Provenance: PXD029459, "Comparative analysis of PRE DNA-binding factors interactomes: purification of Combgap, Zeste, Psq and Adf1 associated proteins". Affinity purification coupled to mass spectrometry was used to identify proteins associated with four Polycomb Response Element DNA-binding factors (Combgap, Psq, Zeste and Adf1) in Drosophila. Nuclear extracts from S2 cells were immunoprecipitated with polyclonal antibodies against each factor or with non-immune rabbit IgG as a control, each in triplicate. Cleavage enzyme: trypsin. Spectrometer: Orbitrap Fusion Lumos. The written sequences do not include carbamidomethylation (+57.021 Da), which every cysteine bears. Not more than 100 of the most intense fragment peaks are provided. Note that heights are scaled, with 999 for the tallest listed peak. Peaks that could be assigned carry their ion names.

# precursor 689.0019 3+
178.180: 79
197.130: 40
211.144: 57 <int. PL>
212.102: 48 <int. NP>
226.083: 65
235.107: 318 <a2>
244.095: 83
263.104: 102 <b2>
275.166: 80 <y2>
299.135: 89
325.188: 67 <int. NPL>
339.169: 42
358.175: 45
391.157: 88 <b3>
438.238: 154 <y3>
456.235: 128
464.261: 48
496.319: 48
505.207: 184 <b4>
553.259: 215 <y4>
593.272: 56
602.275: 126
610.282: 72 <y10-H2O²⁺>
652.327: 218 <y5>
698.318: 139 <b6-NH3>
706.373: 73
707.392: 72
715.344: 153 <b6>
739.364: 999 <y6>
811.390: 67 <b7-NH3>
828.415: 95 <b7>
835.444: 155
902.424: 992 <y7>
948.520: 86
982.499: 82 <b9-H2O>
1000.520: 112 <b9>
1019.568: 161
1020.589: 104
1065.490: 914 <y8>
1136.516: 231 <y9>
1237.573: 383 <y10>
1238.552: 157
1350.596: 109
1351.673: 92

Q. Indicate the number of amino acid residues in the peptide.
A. Number of residues: 17.

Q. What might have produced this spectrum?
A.
1) DFQNPLITAYYSVDYQK: near certain

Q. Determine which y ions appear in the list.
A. y2, y3, y4, y5, y6, y7, y8, y9 and y10.

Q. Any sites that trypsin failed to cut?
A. Count: 0.

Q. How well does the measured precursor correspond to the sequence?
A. Calculated m/z: 689.0020; error: -0.1 ppm.

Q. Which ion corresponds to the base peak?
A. It is y6 at m/z 739.364: the last 6 residues (SVDYQK), charge 1+.